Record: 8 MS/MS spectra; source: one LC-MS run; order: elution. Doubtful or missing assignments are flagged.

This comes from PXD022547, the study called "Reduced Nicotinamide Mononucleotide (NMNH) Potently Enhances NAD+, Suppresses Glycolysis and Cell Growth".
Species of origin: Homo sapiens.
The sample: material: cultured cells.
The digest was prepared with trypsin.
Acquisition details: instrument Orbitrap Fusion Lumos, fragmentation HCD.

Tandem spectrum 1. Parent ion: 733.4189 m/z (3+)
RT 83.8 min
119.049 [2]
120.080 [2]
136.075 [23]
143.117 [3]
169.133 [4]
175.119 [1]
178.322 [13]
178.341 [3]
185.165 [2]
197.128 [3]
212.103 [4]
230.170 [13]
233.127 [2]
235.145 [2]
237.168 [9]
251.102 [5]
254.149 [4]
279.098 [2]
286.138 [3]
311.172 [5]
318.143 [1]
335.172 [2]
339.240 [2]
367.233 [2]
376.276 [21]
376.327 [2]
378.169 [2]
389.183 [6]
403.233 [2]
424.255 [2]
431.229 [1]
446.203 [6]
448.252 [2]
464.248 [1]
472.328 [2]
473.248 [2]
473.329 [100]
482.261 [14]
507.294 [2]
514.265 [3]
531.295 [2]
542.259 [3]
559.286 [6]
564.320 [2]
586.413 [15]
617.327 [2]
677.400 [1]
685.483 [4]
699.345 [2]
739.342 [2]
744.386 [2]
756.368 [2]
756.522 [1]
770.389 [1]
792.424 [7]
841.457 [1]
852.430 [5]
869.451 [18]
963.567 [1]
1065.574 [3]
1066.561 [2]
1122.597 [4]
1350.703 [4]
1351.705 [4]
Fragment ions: 376.276 y1 +K[TMT6plex]; 473.329 y2 +P; 237.168 y2²⁺; 586.413 y3 +I; 685.483 y4 +V; 963.567 y6 +DY; 431.229 b4; 559.286 b5 +Q; 770.389 b7 +PN; 869.451 b8 +V; 1065.574 b10 +PV; 1122.597 b11 +G; 1350.703 b13 +ID; 542.259 b5-NH3; 852.430 b8-NH3; 143.117 a2; 403.233 a4; 531.295 a5; 841.457 a8; 169.133 int VP-CO; 197.128 int VP; 212.103 int PN; 251.102 int DY-CO; 254.149 int PVG; 279.098 int DY; 286.138 int GID; 311.172 int PNV; 318.143 int GPY; 367.233 int PVGI; 378.169 int DYV; 389.183 int PYQ; 446.203 int GPYQ; 482.261 int PVGID; 507.294 int PNVPV; 699.345 int PYQPNV; 136.075 immonium Y; 230.170 cleaved tag; 1351.705 b13 M+1
Peptide: IGPYQPNVPVGIDYVIPK[TMT6plex] - almost certain
Monoisotopic mass: 2197.2350 Da; Taxon: Homo sapiens; Precursor neutral mass: 2197.235 Da; Order not shown by the fragments: I1-Y4, P6-N7, P9-V10

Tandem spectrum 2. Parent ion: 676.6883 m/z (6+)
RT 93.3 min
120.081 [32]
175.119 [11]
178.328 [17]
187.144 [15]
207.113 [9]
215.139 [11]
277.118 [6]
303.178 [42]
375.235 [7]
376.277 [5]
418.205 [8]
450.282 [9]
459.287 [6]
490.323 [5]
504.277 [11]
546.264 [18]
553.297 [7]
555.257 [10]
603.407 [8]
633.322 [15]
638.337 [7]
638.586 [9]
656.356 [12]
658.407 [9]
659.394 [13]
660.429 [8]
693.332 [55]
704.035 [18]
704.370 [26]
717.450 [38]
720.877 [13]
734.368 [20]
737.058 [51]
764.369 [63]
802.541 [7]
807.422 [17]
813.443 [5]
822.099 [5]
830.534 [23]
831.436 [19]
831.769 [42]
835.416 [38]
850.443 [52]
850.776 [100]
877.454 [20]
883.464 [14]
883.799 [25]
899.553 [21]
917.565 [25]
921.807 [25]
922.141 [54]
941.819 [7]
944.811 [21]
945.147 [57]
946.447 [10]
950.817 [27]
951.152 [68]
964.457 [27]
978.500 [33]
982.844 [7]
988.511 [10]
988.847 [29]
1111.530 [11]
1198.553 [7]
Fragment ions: 175.119 y1 +R; 303.178 y2 +Q; 418.205 y3 +D; 546.264 y4 +Q; 693.332 y5 +F; 764.369 y6 +A; 877.454 y7 +L; 978.500 y8 +T; 656.356 b10²⁺; 720.877 b11²⁺ +E; 704.035 b17³⁺; 737.058 b18³⁺ +V; 831.436 b20³⁺ +PW; 850.443 b21³⁺ +G; 883.464 b22³⁺ +V; 921.807 b23³⁺ +D; 950.817 b24³⁺ +S; 988.511 b25³⁺ +L; 555.257 int PWGVD; 120.081 immonium F; 704.370 b17³⁺ M+1; 831.769 b20³⁺ M+1; 850.776 b21³⁺ M+1; 883.799 b22³⁺ M+1; 922.141 b23³⁺ M+1; 951.152 b24³⁺ M+1; 988.847 b25³⁺ M+1
Peptide: [TMT6plex]-YAHLSARPADEIAVDRDVPWGVDSLITLAFQDQR as its M+1 isotope - almost certain
Monoisotopic mass: 4053.0911 Da; Taxon: Homo sapiens; Precursor neutral mass: 4054.086 Da (M+1 peak); Order not shown by the fragments: Y1-D10, I12-D17, P19-W20

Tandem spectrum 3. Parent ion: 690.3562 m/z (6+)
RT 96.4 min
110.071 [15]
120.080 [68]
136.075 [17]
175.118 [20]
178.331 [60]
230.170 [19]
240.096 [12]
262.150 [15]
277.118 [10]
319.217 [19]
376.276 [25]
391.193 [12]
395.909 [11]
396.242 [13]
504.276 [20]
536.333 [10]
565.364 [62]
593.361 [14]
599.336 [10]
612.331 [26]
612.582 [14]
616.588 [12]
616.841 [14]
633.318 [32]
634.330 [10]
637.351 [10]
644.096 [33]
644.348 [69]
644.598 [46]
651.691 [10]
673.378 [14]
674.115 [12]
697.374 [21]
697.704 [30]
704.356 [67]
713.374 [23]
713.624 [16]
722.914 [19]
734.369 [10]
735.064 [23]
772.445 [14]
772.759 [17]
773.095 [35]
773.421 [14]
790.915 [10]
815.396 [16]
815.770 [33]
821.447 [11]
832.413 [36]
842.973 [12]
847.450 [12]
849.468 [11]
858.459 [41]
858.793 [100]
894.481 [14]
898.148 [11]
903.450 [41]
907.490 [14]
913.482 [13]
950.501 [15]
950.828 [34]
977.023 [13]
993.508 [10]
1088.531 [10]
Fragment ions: 175.118 y1 +R; 262.150 y2 +S; 391.193 y3 +E; 504.276 y4 +L; 633.318 y5 +E; 704.356 y6 +A; 832.413 y7 +Q; 903.450 y8 +A; 1088.531 y10 +GQ; 536.333 b5²⁺; 593.361 b6²⁺ +N; 395.909 b6³⁺; 842.973 b10²⁺; 977.023 b12²⁺ +MH; 697.374 b13³⁺ +H; 735.064 b14³⁺ +L; 772.759 b15³⁺ +L; 815.770 b16³⁺ +E; 858.459 b17³⁺ +Q; 907.490 b18³⁺ +F; 950.501 b19³⁺ +E; 815.396 y7-NH3; 110.071 immonium H; 120.080 immonium F; 230.170 cleaved tag; 396.242 b6³⁺ M+1; 697.704 b13³⁺ M+1; 773.095 b15³⁺ M+1; 858.793 b17³⁺ M+1; 950.828 b19³⁺ M+1
Peptide: [TMT6plex]-K[TMT6plex]LSFHNLQEEMHHLLEQFEQAGQAQAELESR as its M+1 isotope - almost certain
Monoisotopic mass: 4135.0951 Da; Taxon: Homo sapiens; Precursor neutral mass: 4136.094 Da (M+1 peak); Order not shown by the fragments: K1-H5, L7-E10, M11-H12, Q20-A21, G22-Q23

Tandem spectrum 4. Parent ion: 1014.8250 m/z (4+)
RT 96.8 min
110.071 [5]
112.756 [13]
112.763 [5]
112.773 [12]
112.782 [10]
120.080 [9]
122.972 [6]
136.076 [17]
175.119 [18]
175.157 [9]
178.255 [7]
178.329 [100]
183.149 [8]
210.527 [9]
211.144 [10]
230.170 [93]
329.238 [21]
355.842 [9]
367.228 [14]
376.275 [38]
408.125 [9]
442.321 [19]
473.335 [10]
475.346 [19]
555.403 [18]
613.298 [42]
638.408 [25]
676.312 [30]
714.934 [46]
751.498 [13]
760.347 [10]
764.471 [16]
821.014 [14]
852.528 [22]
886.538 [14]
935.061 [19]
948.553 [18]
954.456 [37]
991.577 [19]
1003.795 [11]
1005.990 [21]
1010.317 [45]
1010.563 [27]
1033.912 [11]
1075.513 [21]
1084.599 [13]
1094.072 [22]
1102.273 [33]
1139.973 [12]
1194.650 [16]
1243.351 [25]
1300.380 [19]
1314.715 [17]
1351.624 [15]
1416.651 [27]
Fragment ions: 376.275 y1 +K[TMT6plex]; 475.346 y2 +V; 638.408 y3 +Y; 751.498 y4 +I; 1084.599 y7 +MSD; 1094.072 y15²⁺; 1033.912 y21³⁺; 329.238 b1 +[TMT6plex]-V; 442.321 b2 +I; 555.403 b3 +I; 714.934 b8²⁺; 764.471 b9²⁺ +V; 821.014 b10²⁺ +I; 935.061 b12²⁺ +LD; 852.528 b16³⁺; 1102.273 b23³⁺; 1139.973 b24³⁺ +I; 1010.317 precursor-NH3⁴⁺; 136.076 immonium Y; 230.170 cleaved tag; 1010.563 precursor-NH3⁴⁺ M+1
Peptide: [TMT6plex]-VIIWNTK[TMT6plex]DVILDEK[TMT6plex]SITGEEMSDIYVK[TMT6plex] as its M+1 isotope - almost certain
Monoisotopic mass: 4054.2723 Da; Taxon: Homo sapiens; Precursor neutral mass: 4055.271 Da (M+1 peak); Order not shown by the fragments: W4-T6, K7-D8, L11-D12, E13-I16, T17-E20, M21-D23

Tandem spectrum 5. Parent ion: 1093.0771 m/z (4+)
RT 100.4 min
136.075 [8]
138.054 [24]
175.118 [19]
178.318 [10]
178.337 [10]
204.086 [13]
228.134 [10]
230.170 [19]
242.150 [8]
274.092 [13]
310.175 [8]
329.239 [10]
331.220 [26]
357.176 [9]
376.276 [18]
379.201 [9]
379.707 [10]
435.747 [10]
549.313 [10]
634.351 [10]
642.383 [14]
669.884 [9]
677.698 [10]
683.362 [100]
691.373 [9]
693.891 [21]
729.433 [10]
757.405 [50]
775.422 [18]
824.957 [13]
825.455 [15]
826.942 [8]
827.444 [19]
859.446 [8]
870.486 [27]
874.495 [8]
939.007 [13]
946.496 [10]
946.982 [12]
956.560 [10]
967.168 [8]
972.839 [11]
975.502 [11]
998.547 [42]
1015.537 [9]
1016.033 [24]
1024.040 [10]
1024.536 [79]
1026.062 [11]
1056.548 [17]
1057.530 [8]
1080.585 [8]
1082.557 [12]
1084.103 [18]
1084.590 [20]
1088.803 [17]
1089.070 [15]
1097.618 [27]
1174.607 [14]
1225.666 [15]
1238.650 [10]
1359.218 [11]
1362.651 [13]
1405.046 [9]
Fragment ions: 175.118 y1 +R; 331.220 y2 +R; 1024.536 y16²⁺; 683.362 y16³⁺; 329.239 b1 +[TMT6plex]-V; 642.383 b4 +ANQ; 757.405 b5 +D; 870.486 b6 +L; 998.547 b7 +Q; 1097.618 b8 +V; 1225.666 b9 +Q; 1015.537 y16-H2O²⁺; 1016.033 y16-NH3²⁺; 1080.585 b8-NH3; 228.134 int QV; 242.150 int LQ; 357.176 int QDL; 230.170 cleaved tag
Peptide: [TMT6plex]-VANQDLQVQLDQALQQALDPNSK[TMT6plex]GNSLFAEVEDRR as its M+1 isotope - about even; else [TMT6plex]-VANQDLQVQLDQALQQALDPN[Deamidated]SK[TMT6plex]GNSLFAEVEDRR - less likely
The extra dalton could be deamidation or an isotope peak.
Precursor neutral mass: 4368.279 Da (M+1 peak)

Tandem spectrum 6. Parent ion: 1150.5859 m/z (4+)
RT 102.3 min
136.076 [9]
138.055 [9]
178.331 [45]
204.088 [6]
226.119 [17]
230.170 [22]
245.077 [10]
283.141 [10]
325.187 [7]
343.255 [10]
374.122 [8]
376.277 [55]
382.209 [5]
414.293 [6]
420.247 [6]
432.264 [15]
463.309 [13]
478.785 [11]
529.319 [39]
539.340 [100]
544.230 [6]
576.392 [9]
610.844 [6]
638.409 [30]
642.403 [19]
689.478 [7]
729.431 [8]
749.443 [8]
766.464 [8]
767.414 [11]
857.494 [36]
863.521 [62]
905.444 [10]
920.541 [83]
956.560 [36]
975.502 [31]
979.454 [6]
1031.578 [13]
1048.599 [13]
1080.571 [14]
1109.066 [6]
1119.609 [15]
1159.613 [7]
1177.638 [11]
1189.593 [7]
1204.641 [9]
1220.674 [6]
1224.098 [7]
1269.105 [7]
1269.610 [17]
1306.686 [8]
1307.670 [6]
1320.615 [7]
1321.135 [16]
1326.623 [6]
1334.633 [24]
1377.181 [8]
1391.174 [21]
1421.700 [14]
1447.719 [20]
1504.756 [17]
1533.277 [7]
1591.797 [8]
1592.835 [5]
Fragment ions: 376.277 y1 +K[TMT6plex]; 539.340 y2 +Y; 638.409 y3 +V; 766.464 y4 +Q; 863.521 y5 +P; 432.264 y5²⁺; 920.541 y6 +G; 1048.599 y7 +Q; 1177.638 y8 +E; 1306.686 y9 +E; 1421.700 y10 +D; 343.255 b1 +[TMT6plex]-I; 414.293 b2 +A; 529.319 b3 +D; 642.403 b4 +I; 729.431 b5 +S; 857.494 b6 +Q; 956.560 b7 +V; 1220.674 b9 +YT; 975.502 b15²⁺; 1080.571 b17²⁺ +PL; 1269.105 b20²⁺ +GC[Carbamidomethyl]C[Carbamidomethyl]; 1334.633 b21²⁺ +M; 1391.174 b22²⁺ +I; 1447.719 b23²⁺ +L; 749.443 y4-NH3; 226.119 int PQ; 245.077 int DE; 283.141 int QGP; 325.187 int PQV; 374.122 int DEE; 382.209 int GPQV; 136.076 immonium Y; 230.170 cleaved tag; 1269.610 b20²⁺ M+1
Peptide: [TMT6plex]-IADISQVYTQNAEMRPLGC[Carbamidomethyl]C[Carbamidomethyl]MILIGIDEEQGPQVYK[TMT6plex] as its M+1 isotope - almost certain
Monoisotopic mass: 4597.3095 Da; Taxon: Homo sapiens; Precursor neutral mass: 4598.314 Da (M+1 peak); Order not shown by the fragments: Y8-T9, Q10-R15, P16-L17, G18-C20, I24-I26

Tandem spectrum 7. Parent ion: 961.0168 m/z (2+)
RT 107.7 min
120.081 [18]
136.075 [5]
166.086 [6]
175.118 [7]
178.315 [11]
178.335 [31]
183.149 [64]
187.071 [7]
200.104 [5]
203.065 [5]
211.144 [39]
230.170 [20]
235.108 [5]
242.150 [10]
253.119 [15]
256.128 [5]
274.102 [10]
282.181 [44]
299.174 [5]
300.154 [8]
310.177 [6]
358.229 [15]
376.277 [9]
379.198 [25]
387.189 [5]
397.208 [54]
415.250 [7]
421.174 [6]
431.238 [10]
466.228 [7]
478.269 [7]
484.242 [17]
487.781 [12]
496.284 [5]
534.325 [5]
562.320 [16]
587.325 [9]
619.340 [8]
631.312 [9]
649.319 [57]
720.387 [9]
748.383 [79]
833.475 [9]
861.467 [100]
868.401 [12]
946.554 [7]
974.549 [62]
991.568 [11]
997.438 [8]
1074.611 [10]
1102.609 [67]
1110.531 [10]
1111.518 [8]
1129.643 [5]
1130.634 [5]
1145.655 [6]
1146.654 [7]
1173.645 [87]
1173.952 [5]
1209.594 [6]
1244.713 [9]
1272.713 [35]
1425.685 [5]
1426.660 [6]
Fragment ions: 166.086 y1 +F; 253.119 y2 +S; 649.319 y6; 358.229 b1 +[TMT6plex]-Q; 415.250 b2 +G; 562.320 b3 +F; 619.340 b4 +G; 748.383 b5 +E; 861.467 b6 +L; 974.549 b7 +L; 1102.609 b8 +Q; 1173.645 b9 +A; 1272.713 b10 +V; 235.108 y2-H2O; 421.174 y4-H2O; 631.312 y6-H2O; 534.325 a3; 720.387 a5; 833.475 a6; 946.554 a7; 1074.611 a8; 1145.655 a9; 1244.713 a10; 183.149 int PL-CO; 187.071 int GE; 200.104 int QA; 203.065 int DS; 211.144 int PL; 242.150 int LQ; 274.102 int ADS; 282.181 int PLA; 299.174 int QAV; 300.154 int GEL; 387.189 int LADS; 397.208 int PLAD; 484.242 int PLADS; 120.081 immonium F; 230.170 cleaved tag; 1146.654 a9 M+1
Peptide: [TMT6plex]-QGFGELLQAVPLADSF - almost certain
Monoisotopic mass: 1920.0196 Da; Taxon: Homo sapiens; Precursor neutral mass: 1920.019 Da; Order not shown by the fragments: P11-D14

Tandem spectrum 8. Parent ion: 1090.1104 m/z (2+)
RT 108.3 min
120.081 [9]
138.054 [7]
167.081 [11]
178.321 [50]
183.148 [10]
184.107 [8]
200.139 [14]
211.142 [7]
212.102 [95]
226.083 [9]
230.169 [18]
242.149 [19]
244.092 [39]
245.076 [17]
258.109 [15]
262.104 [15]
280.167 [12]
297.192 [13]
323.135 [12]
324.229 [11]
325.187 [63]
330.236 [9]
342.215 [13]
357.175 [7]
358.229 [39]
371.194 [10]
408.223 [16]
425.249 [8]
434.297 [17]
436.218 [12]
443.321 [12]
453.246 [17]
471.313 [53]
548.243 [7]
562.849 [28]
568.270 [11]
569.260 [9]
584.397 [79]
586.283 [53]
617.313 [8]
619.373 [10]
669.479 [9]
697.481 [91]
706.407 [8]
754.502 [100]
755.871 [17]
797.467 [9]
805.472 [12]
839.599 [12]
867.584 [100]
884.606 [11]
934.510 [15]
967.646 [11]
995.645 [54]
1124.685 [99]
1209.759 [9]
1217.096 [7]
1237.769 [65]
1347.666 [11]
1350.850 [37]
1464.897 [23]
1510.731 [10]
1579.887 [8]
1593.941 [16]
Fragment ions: 262.104 y2 +QD; 586.283 y5 +PNI; 358.229 b1 +[TMT6plex]-Q; 471.313 b2 +I; 584.397 b3 +L; 697.481 b4 +L; 754.502 b5 +G; 867.584 b6 +I; 995.645 b7 +Q; 1124.685 b8 +E; 1237.769 b9 +L; 1350.850 b10 +L; 1464.897 b11 +N; 1593.941 b12 +E; 244.092 y2-H2O; 245.076 y2-NH3; 357.175 y3-H2O; 568.270 y5-H2O; 569.260 y5-NH3; 330.236 a1; 443.321 a2; 967.646 a7; 184.107 int PN-CO; 212.102 int PN; 242.149 int IQ; 258.109 int QE; 325.187 int PNI; 371.194 int IQE; 453.246 int PNIQ; 230.169 cleaved tag
Peptide: [TMT6plex]-QILLGIQELLNEPNIQD - almost certain
Monoisotopic mass: 2178.2099 Da; Taxon: Homo sapiens; Precursor neutral mass: 2178.206 Da; Order not shown by the fragments: P13-I15, Q16-D17